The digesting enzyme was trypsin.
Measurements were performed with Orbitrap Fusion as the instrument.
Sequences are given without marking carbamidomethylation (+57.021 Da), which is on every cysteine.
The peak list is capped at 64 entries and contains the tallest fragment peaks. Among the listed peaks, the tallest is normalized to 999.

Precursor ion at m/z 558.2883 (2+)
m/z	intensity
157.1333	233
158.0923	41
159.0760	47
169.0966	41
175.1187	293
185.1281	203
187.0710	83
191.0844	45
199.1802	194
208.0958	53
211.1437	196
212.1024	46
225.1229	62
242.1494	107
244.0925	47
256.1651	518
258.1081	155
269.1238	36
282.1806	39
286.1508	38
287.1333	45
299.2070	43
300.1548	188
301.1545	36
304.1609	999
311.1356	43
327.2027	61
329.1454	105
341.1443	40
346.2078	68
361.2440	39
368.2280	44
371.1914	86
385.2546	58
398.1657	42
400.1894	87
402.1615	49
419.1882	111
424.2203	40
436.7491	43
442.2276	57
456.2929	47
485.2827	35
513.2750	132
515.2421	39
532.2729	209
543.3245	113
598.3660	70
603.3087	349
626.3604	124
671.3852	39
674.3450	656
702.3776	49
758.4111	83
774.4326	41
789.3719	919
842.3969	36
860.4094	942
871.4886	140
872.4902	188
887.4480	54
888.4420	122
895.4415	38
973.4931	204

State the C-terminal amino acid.
Arginine (R)

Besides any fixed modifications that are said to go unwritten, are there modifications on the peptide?
Modifications to report: none.

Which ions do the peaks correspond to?
internal AL-CO	157.1333
y1-NH3	158.0923
internal AD-CO	159.0760
y1	175.1187
internal AL	185.1281
internal AD	187.0710
b3	256.1651
internal ADA	258.1081
y2-H2O	286.1508
y2-NH3	287.1333
a4	299.2070
internal LAD	300.1548
y2	304.1609
b4	327.2027
internal ADAA	329.1454
internal ALAD	371.1914
y3-NH3	402.1615
y3	419.1882
b5-H2O	424.2203
b5	442.2276
y4-NH3	515.2421
y4	532.2729
y5	603.3087
y6	674.3450
y7	789.3719
y8-H2O	842.3969
y8	860.4094
y9	973.4931

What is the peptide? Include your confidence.
- AALADAALDER [99%]

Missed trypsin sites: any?
Missed cleavages: none.

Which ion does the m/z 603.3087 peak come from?
Peak at m/z 603.3087, assigned y5: the last 5 residues (ALDER), charge 1+.